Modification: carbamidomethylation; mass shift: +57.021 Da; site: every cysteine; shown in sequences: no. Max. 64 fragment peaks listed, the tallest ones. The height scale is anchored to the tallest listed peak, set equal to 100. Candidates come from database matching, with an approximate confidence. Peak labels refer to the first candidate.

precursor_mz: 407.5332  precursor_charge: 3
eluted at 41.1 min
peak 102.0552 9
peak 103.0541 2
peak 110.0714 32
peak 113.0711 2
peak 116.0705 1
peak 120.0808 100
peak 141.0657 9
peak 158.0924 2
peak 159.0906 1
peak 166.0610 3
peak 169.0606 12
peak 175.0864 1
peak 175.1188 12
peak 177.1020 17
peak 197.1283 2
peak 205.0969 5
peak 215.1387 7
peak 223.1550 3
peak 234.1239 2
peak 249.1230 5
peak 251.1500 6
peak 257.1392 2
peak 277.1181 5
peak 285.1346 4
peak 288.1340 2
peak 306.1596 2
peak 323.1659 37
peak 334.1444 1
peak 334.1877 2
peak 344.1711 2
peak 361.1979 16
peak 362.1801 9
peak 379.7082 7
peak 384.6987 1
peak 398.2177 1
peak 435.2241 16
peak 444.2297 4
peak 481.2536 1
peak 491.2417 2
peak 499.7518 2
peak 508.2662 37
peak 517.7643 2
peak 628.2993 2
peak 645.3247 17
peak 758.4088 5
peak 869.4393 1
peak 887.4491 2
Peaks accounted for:
a1 102.06
imm(H) 110.07
imm(F) 120.08
y1-NH3 158.09
imm(W) 159.09
b2-H2O 169.06
y1 175.12
int(GF-CO) 177.10
int(GF) 205.10
int(LH-CO) 223.16
int(FE-CO) 249.12
int(LH) 251.15
int(HF-CO) 257.14
int(FE) 277.12
int(HF) 285.13
y4++ 323.17
y2-NH3 344.17
y2 361.20
y5++ 379.71
int(LHF) 398.22
y6-H2O++ 435.22
y6++ 444.23
y3-NH3 491.24
y3 508.27
y7++ 517.76
y4-NH3 628.30
y4 645.32
y5 758.41
y6-H2O 869.44
y6 887.45
Peptide: EGFELHFWR, probability 0.99
Formula: C59H77N15O14
Calculated monoisotopic mass: 1219.5774 Da
Precursor error: +0.3 ppm
Bonds covered: 7 of 8
Source protein: Testin (TES, Q9UGI8)
Residues: 30-38
Taxon: Homo sapiens
Measured neutral mass: 1219.578 Da
Residues the ladder does not order: E1-G2

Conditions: In terms of species, the sample is from Homo sapiens. Fragmentation = HCD.